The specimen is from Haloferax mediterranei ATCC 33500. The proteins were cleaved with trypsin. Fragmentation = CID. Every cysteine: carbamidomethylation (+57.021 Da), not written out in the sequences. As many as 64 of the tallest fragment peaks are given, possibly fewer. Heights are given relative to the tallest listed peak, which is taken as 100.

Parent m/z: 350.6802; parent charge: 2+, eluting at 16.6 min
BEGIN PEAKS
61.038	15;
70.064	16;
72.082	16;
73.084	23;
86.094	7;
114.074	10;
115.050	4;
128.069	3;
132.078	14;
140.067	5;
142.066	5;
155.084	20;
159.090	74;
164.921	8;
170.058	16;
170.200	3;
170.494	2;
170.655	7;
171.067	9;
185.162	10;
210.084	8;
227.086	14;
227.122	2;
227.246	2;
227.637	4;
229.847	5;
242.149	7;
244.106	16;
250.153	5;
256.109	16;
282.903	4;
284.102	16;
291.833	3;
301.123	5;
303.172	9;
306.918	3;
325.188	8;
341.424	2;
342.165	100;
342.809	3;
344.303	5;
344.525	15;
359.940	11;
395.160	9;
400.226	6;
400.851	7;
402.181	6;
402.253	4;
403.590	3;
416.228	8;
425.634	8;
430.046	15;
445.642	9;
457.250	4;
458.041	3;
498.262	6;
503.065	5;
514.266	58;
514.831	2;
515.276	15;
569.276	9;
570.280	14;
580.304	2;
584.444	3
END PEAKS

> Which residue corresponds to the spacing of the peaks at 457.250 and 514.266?
A residue mass of 57.021, that of glycine (G), matches the observed gap of 57.016.

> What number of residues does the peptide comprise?
Peptide length = 7 residues.

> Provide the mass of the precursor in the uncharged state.
Evaluating 2 × (m/z − 1.00728) gives 699.346 Da.

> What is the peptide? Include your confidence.
WGGPGAR (0.95)

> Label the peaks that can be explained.
70.064 = imm P, 159.090 = imm W, 244.106 = b2+, 301.123 = b3+, 303.172 = y3+, 342.165 = precursor-NH3++, 400.226 = y4+, 457.250 = y5+, 514.266 = y6+

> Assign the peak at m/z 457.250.
The peak at m/z 457.250 comes from y5+, that is, the last 5 residues (GPGAR), charge 1+.